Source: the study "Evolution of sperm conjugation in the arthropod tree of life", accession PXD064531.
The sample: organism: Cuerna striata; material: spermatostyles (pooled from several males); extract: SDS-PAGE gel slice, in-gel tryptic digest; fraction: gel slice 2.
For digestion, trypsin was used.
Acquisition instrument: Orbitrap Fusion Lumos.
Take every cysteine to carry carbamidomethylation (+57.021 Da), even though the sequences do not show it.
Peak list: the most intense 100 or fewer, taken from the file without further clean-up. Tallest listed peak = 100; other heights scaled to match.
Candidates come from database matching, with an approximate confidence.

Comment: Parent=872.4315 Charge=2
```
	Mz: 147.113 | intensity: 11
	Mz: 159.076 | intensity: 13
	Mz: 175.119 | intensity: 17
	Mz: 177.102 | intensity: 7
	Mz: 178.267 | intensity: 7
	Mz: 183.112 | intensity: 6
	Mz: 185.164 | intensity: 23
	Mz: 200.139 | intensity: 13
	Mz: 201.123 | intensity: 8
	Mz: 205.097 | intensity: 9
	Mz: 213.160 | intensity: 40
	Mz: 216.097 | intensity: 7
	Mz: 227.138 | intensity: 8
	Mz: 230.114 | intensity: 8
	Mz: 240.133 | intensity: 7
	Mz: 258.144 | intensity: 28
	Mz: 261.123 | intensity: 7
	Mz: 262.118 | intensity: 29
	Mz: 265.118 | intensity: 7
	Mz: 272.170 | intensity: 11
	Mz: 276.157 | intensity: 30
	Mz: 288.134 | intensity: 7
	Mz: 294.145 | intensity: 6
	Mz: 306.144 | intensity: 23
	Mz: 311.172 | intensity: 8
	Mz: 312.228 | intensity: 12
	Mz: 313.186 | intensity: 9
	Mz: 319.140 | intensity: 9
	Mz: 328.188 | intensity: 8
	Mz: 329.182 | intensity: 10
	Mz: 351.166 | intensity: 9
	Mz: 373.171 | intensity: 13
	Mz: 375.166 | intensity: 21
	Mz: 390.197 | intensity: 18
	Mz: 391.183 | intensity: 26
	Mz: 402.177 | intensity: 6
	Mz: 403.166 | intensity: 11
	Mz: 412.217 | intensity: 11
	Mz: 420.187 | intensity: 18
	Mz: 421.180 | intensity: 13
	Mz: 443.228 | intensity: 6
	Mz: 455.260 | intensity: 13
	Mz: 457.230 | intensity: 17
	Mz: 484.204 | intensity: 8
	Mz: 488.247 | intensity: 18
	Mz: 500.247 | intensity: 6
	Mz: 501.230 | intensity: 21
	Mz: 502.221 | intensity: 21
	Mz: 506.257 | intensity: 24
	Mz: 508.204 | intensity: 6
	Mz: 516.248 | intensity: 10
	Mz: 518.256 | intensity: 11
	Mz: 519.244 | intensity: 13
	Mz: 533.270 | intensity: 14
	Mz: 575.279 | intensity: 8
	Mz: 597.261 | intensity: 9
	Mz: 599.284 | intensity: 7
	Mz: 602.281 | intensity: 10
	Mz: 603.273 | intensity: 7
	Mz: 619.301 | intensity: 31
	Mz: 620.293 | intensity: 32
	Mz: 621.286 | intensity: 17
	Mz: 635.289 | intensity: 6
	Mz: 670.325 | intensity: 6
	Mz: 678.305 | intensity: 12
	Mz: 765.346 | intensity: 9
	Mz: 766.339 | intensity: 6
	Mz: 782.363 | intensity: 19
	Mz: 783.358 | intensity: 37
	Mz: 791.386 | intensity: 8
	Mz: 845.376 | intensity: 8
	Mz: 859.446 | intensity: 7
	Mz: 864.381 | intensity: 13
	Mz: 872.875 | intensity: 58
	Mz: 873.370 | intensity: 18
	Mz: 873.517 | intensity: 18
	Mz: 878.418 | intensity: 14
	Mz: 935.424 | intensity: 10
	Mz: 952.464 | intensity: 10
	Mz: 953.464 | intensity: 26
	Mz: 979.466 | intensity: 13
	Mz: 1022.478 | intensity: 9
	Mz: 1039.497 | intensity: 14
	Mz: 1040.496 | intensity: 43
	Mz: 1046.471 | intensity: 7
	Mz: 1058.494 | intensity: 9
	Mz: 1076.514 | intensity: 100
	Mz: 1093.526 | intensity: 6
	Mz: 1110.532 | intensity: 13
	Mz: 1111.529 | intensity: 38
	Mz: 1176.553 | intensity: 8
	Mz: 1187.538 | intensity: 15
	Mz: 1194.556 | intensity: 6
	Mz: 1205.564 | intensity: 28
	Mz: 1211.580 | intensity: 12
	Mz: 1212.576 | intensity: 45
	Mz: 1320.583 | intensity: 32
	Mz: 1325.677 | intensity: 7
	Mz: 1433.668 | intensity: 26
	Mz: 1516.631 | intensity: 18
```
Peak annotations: y1 (147.113), y2 (276.157), y3 (390.197), y4 (518.256), y5 (619.301), y6 (782.363), y8 (952.464), y9 (1039.497), y10 (1110.532), y11 (1211.580), b2 (159.076), b3 (306.144), b4 (420.187), b5 (533.270), y2-H2O (258.144), y3-NH3 (373.171), y4-H2O (500.247), y4-NH3 (501.230), y5-NH3 (602.281), y6-NH3 (765.346), y7-NH3 (878.418), y9-NH3 (1022.478), y10-NH3 (1093.526), y11-NH3 (1194.556), b3-H2O (288.134), b4-H2O (402.177), b4-NH3 (403.166), b5-NH3 (516.248), internal-ASG (216.097), internal-NLT-H2O (311.172), internal-GFN (319.140), internal-NLT (329.182), internal-IYTQ (506.257)
Rank 1: TGFNLTASGIYTQNEK
Confidence: high
Modified residues: none
Chemical formula: C76H118N20O27
Calculated mass: 1742.8475 Da
Mass error: +0.5 ppm
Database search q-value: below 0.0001
Observed mass: 1742.848 Da